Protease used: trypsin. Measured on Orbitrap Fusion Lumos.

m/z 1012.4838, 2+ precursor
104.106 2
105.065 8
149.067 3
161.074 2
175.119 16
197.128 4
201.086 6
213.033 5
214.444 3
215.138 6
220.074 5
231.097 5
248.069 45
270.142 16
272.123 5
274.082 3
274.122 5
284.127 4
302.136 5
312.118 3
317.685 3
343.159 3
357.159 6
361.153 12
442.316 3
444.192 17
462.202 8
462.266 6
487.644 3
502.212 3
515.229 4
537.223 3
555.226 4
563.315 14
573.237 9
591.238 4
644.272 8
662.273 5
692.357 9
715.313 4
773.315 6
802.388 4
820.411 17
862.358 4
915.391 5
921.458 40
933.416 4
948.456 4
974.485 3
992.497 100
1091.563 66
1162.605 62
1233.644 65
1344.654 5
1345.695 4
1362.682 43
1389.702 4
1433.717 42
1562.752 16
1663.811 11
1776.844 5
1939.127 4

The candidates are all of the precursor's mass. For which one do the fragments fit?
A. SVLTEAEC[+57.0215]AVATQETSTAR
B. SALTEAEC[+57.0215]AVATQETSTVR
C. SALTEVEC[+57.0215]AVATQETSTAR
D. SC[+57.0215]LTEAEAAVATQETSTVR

D.

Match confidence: firm
Marked peaks:
y1 175.119
LT-H2O internal 197.128
EA internal 201.086
LT internal 215.138
a2 220.074
TE internal 231.097
b2 248.069
AEA internal 272.123
C[+57.0215]L internal 274.122
TEA internal 302.136
AEAA internal 343.159
b3 361.153
b4-H2O 444.192
b4 462.202
y4 462.266
y5 563.315
b5-H2O 573.237
b5 591.238
b6-H2O 644.272
b6 662.273
y6 692.357
b7-H2O 773.315
y7 820.411
b8 862.358
b9-H2O 915.391
y8 921.458
y9-H2O 974.485
y9 992.497
y10 1091.563
y11 1162.605
y12 1233.644
y13 1362.682
y14 1433.717
y15 1562.752
y16 1663.811